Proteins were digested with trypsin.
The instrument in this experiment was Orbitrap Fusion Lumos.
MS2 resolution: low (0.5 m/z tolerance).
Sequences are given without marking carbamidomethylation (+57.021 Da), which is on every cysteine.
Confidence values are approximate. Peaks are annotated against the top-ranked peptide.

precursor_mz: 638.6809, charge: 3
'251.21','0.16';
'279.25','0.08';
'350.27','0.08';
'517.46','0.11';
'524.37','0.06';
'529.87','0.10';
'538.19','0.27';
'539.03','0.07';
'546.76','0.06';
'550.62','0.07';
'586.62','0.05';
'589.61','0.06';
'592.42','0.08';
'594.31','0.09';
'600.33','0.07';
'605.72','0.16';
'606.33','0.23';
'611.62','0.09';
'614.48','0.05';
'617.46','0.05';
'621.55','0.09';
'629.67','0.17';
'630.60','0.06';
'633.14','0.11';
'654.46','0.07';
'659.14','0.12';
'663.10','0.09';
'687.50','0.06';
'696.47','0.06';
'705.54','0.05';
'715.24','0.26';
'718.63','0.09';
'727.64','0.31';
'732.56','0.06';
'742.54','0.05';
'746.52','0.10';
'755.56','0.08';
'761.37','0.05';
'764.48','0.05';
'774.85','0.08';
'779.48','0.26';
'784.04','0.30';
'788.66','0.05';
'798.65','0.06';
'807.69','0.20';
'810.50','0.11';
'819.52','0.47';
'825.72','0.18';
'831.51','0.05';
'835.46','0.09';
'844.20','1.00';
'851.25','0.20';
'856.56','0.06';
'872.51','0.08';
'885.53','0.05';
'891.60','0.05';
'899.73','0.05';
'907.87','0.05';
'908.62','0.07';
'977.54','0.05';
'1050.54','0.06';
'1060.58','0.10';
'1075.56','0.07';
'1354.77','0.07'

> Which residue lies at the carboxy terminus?
R, arginine.

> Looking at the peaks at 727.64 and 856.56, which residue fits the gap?
Measured gap 128.92 versus residue mass 129.04: a match to glutamate (E).

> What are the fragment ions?
mz,ion
844.20,y14^2
727.64,b6
715.24,y12^2
779.48,y13^2
605.72,y15^3
659.14,y11^2
529.87,y9^2
594.31,y10^2
654.46,b11-H2O^2
856.56,b7
831.51,y7

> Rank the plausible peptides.
VKEQLEEARIELETAR
Confidence: almost certain, 99%

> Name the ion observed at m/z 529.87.
That peak, m/z 529.87, is y9^2: the last 9 residues (ARIELETAR), charge 2+.